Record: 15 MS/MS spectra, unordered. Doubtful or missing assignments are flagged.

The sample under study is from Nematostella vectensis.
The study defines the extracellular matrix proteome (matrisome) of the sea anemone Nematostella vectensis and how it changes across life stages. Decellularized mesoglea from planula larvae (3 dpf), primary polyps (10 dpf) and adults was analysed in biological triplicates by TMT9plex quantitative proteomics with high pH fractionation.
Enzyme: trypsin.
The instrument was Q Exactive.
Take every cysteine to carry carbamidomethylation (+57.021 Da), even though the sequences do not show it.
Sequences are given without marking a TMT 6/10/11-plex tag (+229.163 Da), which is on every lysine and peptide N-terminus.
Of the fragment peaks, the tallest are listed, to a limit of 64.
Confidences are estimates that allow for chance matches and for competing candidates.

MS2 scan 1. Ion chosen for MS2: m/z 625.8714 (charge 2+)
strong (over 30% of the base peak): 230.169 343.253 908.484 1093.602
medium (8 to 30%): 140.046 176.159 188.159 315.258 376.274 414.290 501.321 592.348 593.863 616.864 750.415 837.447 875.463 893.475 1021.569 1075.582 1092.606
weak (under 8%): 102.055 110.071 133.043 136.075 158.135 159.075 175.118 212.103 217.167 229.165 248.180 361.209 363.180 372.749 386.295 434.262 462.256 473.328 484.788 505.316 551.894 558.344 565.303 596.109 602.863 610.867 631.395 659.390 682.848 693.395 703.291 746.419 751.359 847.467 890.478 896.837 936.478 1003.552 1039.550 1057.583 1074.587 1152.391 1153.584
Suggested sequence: LASGTSEK, very strong
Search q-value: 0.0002
Precursor neutral mass: 1249.728 Da
Order not shown by the fragments: none
Ions assigned:
  102.055 imm E
  230.169 cleaved tag
  315.258 a1
  343.253 b1
  376.274 y1
  386.295 a2
  414.290 b2
  473.328 a3
  501.321 b3
  505.316 y2
  558.344 b4
  592.348 y3
  616.864 prec-H2O++
  631.395 a5
  659.390 b5
  693.395 y4
  746.419 b6
  750.415 y5
  837.447 y6
  847.467 a7
  875.463 b7
  890.478 y7-H2O
  908.484 y7

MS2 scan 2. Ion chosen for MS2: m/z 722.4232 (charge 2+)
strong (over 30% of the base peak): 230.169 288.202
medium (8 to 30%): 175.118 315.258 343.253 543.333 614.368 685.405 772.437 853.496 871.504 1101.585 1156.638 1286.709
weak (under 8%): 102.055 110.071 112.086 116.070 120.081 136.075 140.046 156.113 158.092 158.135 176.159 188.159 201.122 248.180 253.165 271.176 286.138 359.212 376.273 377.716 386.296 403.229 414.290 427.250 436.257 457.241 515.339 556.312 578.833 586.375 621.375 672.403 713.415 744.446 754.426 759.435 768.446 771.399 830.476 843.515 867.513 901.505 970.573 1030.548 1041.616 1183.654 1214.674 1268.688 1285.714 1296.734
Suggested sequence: LAEAASVVADLR, very strong
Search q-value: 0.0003
Precursor neutral mass: 1442.832 Da
Order not shown by the fragments: none
Ions assigned:
  102.055 imm E
  112.086 imm R-NH3
  158.092 y1-NH3
  175.118 y1
  230.169 cleaved tag
  271.176 y2-NH3
  286.138 int(VAD)
  288.202 y2
  315.258 a1
  343.253 b1
  386.296 a2
  403.229 y3
  414.290 b2
  457.241 y4-NH3
  515.339 a3
  543.333 b3
  556.312 y5-NH3
  586.375 a4
  614.368 b4
  672.403 y6
  685.405 b5
  713.415 prec-H2O++
  744.446 a6
  754.426 b6-H2O
  759.435 y7
  772.437 b6
  830.476 y8
  843.515 a7
  853.496 b7-H2O
  871.504 b7
  901.505 y9
  970.573 b8
  1030.548 y10
  1041.616 b9
  1101.585 y11
  1156.638 b10

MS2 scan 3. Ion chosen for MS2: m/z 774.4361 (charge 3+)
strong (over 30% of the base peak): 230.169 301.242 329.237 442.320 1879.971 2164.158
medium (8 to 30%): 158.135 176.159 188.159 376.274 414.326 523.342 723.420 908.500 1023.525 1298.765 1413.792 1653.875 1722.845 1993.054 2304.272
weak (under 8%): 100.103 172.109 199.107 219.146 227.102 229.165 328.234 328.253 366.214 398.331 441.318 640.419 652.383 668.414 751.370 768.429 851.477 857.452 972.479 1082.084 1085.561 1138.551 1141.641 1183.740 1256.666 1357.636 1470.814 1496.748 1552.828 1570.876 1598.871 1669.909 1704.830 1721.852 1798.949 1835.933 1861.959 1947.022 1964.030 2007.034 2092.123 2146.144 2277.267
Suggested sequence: VLPETGKDDGQAEFK, very strong
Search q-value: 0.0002
Precursor neutral mass: 2320.286 Da
Order not shown by the fragments: P3-E4, G6-K7
Ions assigned:
  199.107 int(PE-CO)
  227.102 int(PE)
  230.169 cleaved tag
  301.242 a1
  329.237 b1
  376.274 y1
  414.326 a2
  442.320 b2
  523.342 y2
  640.419 a4
  652.383 y3
  668.414 b4
  723.420 y4
  768.429 prec-H2O+++
  851.477 y5
  857.452 int(PETGKD)
  908.500 y6
  1023.525 y7
  1138.551 y8
  1183.740 b7
  1298.765 b8
  1413.792 b9
  1470.814 b10
  1552.828 y10
  1570.876 a11
  1598.871 b11
  1653.875 y11
  1669.909 b12
  1798.949 b13
  1861.959 y13-H2O
  1879.971 y13
  1993.054 y14

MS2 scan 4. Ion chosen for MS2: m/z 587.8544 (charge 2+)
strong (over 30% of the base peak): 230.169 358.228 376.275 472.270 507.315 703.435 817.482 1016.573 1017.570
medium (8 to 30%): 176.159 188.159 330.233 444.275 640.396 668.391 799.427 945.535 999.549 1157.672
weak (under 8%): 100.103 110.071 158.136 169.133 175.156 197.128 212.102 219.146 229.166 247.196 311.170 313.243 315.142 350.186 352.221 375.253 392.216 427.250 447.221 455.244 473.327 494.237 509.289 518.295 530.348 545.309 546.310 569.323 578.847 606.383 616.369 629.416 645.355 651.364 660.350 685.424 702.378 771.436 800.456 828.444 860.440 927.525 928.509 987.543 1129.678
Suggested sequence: GCVVGPK, strong
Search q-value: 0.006
Precursor neutral mass: 1173.694 Da
Order not shown by the fragments: G1-C2
Ions assigned:
  230.169 cleaved tag
  376.275 y1
  447.221 b2
  473.327 y2
  518.295 a3
  530.348 y3
  578.847 prec-H2O++
  629.416 y4
  645.355 b4
  702.378 b5
  771.436 a6
  799.427 b6

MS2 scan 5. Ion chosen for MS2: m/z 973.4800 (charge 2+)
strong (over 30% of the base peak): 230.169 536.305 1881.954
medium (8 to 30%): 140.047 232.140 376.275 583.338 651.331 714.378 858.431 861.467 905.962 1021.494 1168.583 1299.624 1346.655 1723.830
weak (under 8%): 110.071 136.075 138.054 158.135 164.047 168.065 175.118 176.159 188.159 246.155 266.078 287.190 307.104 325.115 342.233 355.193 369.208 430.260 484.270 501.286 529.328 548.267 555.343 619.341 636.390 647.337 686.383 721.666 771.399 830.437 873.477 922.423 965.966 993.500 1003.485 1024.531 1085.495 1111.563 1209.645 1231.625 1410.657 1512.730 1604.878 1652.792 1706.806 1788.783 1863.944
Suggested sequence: GM[+15.9949]NVMGSYPIDCK, very strong
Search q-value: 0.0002
Precursor neutral mass: 1944.945 Da
Order not shown by the fragments: P9-I10
Ions assigned:
  136.075 imm Y
  230.169 cleaved tag
  287.190 b1
  376.275 y1
  484.270 b3-CH4SO
  536.305 y2
  548.267 b3
  583.338 b4-CH4SO
  619.341 a4
  647.337 b4
  651.331 y3
  714.378 b5-CH4SO
  771.399 b6-CH4SO
  858.431 b7-CH4SO
  861.467 y5
  922.423 b7
  1021.494 b8-CH4SO
  1024.531 y6
  1085.495 b8
  1111.563 y7
  1168.583 y8
  1231.625 b10-CH4SO
  1299.624 y9
  1346.655 b11-CH4SO
  1410.657 b11
  1512.730 y11

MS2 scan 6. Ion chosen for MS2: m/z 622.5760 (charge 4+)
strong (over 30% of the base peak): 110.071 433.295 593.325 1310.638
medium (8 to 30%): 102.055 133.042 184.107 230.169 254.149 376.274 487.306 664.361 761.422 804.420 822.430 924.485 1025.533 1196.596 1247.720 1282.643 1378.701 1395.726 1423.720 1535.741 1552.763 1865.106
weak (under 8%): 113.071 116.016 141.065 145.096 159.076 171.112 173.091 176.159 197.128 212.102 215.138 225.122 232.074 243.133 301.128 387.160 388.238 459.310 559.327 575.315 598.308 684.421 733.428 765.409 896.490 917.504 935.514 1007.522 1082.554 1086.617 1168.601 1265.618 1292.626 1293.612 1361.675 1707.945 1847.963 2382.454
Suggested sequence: TGVHHYTGNNIELGTACGK, very strong
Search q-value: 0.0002
Precursor neutral mass: 2486.275 Da
Order not shown by the fragments: T1-G2
Ions assigned:
  102.055 imm E
  110.071 imm H
  133.042 imm C(cam)
  141.065 int(TG-H2O)
  145.096 int(TA-CO)
  159.076 int(TG)
  171.112 int(LG)
  173.091 int(TA)
  215.138 int(IE-CO)
  225.122 int(IE-H2O)
  230.169 cleaved tag
  232.074 int(AC)
  243.133 int(IE)
  301.128 int(HY)
  376.274 y1
  387.160 int(TGNN)
  388.238 b2
  433.295 y2
  459.310 a3
  487.306 b3
  575.315 y3-H2O
  593.325 y3
  664.361 y4
  733.428 a5
  761.422 b5
  765.409 y5
  804.420 y6-H2O
  822.430 y6
  896.490 a6
  917.504 y7-H2O
  924.485 b6
  935.514 y7
  1007.522 b7-H2O
  1025.533 b7
  1082.554 b8
  1168.601 a9
  1196.596 b9
  1282.643 a10
  1292.626 b10-H2O
  1293.612 b10-NH3
  1310.638 b10
  1395.726 a11
  1423.720 b11
  1535.741 b12-NH3
  1552.763 b12

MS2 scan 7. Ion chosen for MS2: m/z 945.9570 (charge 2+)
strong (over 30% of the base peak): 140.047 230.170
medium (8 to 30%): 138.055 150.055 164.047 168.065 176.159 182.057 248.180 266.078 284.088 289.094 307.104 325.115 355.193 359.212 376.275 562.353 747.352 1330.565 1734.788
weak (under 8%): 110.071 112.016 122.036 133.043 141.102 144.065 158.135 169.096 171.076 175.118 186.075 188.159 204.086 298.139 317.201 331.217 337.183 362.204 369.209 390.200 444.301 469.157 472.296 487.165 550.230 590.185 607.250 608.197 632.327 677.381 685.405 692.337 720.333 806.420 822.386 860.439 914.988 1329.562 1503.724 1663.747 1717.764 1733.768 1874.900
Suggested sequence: CCGITTYEDWK, strong
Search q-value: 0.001
Precursor neutral mass: 1889.899 Da
Order not shown by the fragments: T5-Y7
Ions assigned:
  133.043 imm C(cam)
  230.170 cleaved tag
  362.204 a1
  376.275 y1
  390.200 b1
  550.230 b2
  562.353 y2
  607.250 b3
  677.381 y3
  692.337 a4
  720.333 b4
  806.420 y4
  1329.562 b9

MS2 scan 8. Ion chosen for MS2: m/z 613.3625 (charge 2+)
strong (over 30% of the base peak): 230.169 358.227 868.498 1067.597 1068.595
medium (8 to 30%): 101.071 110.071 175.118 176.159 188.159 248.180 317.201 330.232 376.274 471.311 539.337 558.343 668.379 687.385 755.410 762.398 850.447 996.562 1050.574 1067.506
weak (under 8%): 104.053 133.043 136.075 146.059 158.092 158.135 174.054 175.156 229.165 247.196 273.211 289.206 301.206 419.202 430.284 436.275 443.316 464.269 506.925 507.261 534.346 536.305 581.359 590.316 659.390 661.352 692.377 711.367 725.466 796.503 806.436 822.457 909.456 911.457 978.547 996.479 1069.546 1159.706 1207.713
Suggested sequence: AIYDASK, weak
Precursor neutral mass: 1224.710 Da
Ions assigned:
  136.075 imm Y
  230.169 cleaved tag
  273.211 a1
  301.206 b1
  376.274 y1
  534.346 y3
  692.377 b4
  822.457 a6
  850.447 b6

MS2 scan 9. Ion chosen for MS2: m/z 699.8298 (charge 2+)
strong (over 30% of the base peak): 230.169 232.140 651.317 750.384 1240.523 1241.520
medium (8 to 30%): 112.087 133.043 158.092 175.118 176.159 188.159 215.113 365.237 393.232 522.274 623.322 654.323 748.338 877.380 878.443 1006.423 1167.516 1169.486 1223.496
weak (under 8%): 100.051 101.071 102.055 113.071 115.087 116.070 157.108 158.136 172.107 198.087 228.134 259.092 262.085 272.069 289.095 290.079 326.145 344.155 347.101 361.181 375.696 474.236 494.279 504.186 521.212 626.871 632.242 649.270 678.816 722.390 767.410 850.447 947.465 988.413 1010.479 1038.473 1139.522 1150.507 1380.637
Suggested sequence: YEEVQCEGR, very strong
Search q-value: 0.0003
Precursor neutral mass: 1397.645 Da
Order not shown by the fragments: none
Ions assigned:
  101.071 imm Q
  102.055 imm E
  112.087 imm R-NH3
  133.043 imm C(cam)
  157.108 y1-H2O
  158.092 y1-NH3
  175.118 y1
  215.113 y2-NH3
  228.134 int(VQ)
  230.169 cleaved tag
  232.140 y2
  259.092 int(EE)
  262.085 int(CE-CO)
  272.069 int(CE-H2O)
  289.095 int(QC)
  290.079 int(CE)
  344.155 y3-NH3
  347.101 int(CEG)
  361.181 y3
  365.237 a1
  393.232 b1
  494.279 a2
  504.186 y4-NH3
  521.212 y4
  522.274 b2
  623.322 a3
  632.242 y5-NH3
  649.270 y5
  651.317 b3
  722.390 a4
  748.338 y6
  750.384 b4
  850.447 a5
  877.380 y7
  878.443 b5
  988.413 y8-H2O
  1006.423 y8
  1010.479 a6
  1038.473 b6
  1139.522 a7
  1167.516 b7

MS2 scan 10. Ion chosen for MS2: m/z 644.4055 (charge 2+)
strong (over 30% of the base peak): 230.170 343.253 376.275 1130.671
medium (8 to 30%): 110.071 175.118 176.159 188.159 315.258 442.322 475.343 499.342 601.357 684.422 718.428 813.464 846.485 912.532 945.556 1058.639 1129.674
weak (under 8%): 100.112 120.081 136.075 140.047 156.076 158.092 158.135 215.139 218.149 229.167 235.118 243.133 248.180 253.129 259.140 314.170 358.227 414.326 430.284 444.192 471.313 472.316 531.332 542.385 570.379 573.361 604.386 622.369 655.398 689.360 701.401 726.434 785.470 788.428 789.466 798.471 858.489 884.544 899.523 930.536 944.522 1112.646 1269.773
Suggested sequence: LVGANEVK, very strong
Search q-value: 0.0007
Precursor neutral mass: 1286.796 Da
Order not shown by the fragments: none
Ions assigned:
  230.170 cleaved tag
  315.258 a1
  343.253 b1
  376.275 y1
  414.326 a2
  442.322 b2
  475.343 y2
  499.342 b3
  542.385 a4
  570.379 b4
  604.386 y3
  684.422 b5
  701.401 y4-NH3
  718.428 y4
  785.470 a6
  789.466 y5
  813.464 b6
  846.485 y6
  912.532 b7
  945.556 y7

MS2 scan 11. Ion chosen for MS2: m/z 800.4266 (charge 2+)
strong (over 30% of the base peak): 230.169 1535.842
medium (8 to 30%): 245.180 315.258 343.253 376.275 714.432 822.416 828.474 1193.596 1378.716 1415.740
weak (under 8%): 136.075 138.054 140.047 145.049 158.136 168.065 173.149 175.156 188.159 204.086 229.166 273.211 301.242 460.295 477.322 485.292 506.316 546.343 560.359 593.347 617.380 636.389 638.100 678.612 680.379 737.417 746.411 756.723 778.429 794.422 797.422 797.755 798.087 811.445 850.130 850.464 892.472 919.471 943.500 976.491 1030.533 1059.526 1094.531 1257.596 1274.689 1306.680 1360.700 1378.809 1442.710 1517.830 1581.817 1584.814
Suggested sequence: IYSDNPGM[+15.9949]TK, very strong
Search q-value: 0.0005
Precursor neutral mass: 1598.839 Da
Order not shown by the fragments: none
Ions assigned:
  136.075 imm Y
  230.169 cleaved tag
  315.258 a1
  343.253 b1
  376.275 y1
  460.295 y2-NH3
  477.322 y2
  506.316 b2
  560.359 y3-CH4SO
  593.347 b3
  617.380 y4-CH4SO
  714.432 y5-CH4SO
  778.429 y5
  794.422 a5
  822.416 b5
  828.474 y6-CH4SO
  892.472 y6
  919.471 b6
  943.500 y7-CH4SO
  976.491 b7
  1030.533 y8-CH4SO
  1059.526 b8-CH4SO
  1094.531 y8
  1193.596 y9-CH4SO
  1257.596 y9

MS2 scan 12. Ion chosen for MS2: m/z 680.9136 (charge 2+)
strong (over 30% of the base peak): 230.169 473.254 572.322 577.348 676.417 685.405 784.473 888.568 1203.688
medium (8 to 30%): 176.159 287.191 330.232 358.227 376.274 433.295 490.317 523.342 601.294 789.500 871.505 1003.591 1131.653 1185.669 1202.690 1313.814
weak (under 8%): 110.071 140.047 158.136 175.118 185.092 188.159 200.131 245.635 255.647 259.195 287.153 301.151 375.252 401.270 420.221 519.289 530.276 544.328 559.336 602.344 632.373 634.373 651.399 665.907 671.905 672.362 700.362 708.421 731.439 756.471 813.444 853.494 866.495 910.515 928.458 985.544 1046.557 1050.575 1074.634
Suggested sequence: GADVIVSGGK, very strong
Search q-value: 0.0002
Precursor neutral mass: 1359.813 Da
Order not shown by the fragments: none
Ions assigned:
  230.169 cleaved tag
  259.195 a1
  287.191 b1
  301.151 int(VSGG)
  330.232 a2
  358.227 b2
  376.274 y1
  433.295 y2
  473.254 b3
  490.317 y3
  544.328 a4
  559.336 y4-H2O
  572.322 b4
  577.348 y4
  671.905 prec-H2O++
  676.417 y5
  685.405 b5
  784.473 b6
  789.500 y6
  853.494 b7-H2O
  871.505 b7
  888.568 y7
  910.515 b8-H2O
  985.544 b9
  1003.591 y8
  1074.634 y9

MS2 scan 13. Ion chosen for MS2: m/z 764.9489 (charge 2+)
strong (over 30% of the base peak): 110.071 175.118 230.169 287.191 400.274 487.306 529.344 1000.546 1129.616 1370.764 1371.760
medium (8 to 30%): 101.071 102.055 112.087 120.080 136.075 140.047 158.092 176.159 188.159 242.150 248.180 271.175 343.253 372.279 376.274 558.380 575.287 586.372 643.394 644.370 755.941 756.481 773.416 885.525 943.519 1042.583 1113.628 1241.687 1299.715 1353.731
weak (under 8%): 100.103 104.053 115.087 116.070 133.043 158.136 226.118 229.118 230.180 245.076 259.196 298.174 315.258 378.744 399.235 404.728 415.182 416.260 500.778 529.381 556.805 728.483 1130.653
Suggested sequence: GISVGIEDLQLR, very strong
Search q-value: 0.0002
Precursor neutral mass: 1527.883 Da
Order not shown by the fragments: none
Ions assigned:
  101.071 imm Q
  102.055 imm E
  112.087 imm R-NH3
  158.092 y1-NH3
  175.118 y1
  229.118 int(DL)
  230.169 cleaved tag
  242.150 int(LQ)
  245.076 int(ED)
  259.196 a1
  271.175 y2-NH3
  287.191 b1
  372.279 a2
  399.235 y3-NH3
  400.274 b2
  415.182 int(GIED)
  416.260 y3
  487.306 b3
  529.344 y4
  558.380 a4
  586.372 b4
  643.394 b5
  644.370 y5
  728.483 a6
  755.941 prec-H2O++
  756.481 b6
  773.416 y6
  885.525 b7
  943.519 y8
  1000.546 b8
  1042.583 y9
  1113.628 b9
  1129.616 y10
  1241.687 b10

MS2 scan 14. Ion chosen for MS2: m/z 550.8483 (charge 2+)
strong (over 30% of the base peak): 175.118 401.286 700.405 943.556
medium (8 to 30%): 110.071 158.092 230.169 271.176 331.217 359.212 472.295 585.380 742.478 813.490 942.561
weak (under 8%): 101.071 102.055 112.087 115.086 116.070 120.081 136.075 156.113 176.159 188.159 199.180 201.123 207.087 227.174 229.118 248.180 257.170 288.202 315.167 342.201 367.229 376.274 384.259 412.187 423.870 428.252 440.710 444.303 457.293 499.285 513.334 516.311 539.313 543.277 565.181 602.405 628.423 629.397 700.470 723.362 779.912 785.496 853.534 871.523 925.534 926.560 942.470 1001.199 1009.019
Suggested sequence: ELLDIIR, weak; else ELLDILR, weak
Precursor neutral mass: 1099.682 Da
Ions assigned under the best match:
  102.055 imm E
  112.087 imm R-NH3
  158.092 y1-NH3
  175.118 y1
  199.180 int(LL-CO)
  201.123 int(LD-CO)
  227.174 int(LL)
  229.118 int(LD)
  230.169 cleaved tag
  271.176 y2-NH3
  288.202 y2
  331.217 a1
  342.201 int(LLD)
  359.212 b1
  384.259 y3-NH3
  401.286 y3
  444.303 a2
  472.295 b2
  499.285 y4-NH3
  516.311 y4
  585.380 b3
  629.397 y5
  700.405 b4
  742.478 y6
  785.496 a5
  813.490 b5

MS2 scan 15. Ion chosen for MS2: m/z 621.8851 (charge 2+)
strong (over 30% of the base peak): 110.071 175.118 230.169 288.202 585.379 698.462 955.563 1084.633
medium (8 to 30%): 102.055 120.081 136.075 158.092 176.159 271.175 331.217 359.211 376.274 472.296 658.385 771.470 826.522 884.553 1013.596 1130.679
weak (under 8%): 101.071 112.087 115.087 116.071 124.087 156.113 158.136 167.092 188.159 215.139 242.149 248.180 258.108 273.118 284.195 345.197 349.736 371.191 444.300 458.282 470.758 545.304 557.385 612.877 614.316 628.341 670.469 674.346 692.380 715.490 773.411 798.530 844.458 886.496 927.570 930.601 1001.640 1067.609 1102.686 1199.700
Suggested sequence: ELLLQEIR, very strong
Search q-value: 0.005
Precursor neutral mass: 1241.756 Da
Order not shown by the fragments: none
Ions assigned:
  101.071 imm Q
  102.055 imm E
  112.087 imm R-NH3
  158.092 y1-NH3
  175.118 y1
  230.169 cleaved tag
  242.149 int(LQ)
  258.108 int(QE)
  271.175 y2-NH3
  288.202 y2
  331.217 a1
  359.211 b1
  371.191 int(LQE)
  444.300 a2
  472.296 b2
  545.304 y4
  557.385 a3
  585.379 b3
  612.877 prec-H2O++
  658.385 y5
  670.469 a4
  698.462 b4
  771.470 y6
  798.530 a5
  826.522 b5
  884.553 y7
  927.570 a6
  955.563 b6